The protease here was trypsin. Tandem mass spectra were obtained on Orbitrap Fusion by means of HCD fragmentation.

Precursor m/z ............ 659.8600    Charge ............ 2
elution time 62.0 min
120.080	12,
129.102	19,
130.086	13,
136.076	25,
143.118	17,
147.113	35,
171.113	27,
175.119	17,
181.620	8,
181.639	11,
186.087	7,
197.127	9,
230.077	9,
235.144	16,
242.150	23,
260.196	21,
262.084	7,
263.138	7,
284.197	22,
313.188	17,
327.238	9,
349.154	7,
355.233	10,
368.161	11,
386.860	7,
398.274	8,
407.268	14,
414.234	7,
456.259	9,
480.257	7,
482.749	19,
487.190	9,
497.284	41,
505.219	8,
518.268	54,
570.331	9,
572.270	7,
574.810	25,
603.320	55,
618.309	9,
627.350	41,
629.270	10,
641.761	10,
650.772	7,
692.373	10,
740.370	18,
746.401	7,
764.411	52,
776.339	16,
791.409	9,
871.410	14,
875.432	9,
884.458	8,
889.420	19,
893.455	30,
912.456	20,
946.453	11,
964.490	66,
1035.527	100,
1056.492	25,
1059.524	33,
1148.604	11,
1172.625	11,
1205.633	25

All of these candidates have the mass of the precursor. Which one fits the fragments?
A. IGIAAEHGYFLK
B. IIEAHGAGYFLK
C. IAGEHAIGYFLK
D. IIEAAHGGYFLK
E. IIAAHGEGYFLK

A, which is IGIAAEHGYFLK. Matched b and y ions stand at 21 for A, 11 for B, 12 for C, 11 for D and 11 for E.

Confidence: secure
Peak labels: 147.113 is y1 +K | 260.196 is y2 +L | 407.268 is y3 +F | 570.331 is y4 +Y | 627.350 is y5 +G | 764.411 is y6 +H | 893.455 is y7 +E | 964.490 is y8 +A | 482.749 is y8 2+ | 1035.527 is y9 +A | 518.268 is y9 2+ | 1148.604 is y10 +I | 574.810 is y10 2+ | 1205.633 is y11 +G | 603.320 is y11 2+ | 171.113 is b2 +IG | 284.197 is b3 +I | 355.233 is b4 +A | 692.373 is b7 +AEH | 912.456 is b9 +GY | 1059.524 is b10 +F | 129.102 is y1-H2O | 130.086 is y1-NH3 | 143.118 is a2 | 327.238 is a4 | 884.458 is a9 | 242.150 is int(GIA) | 313.188 is int(GIAA) | 368.161 is int(GYF) | 505.219 is int(HGYF) | 120.080 is imm(F) | 136.076 is imm(Y)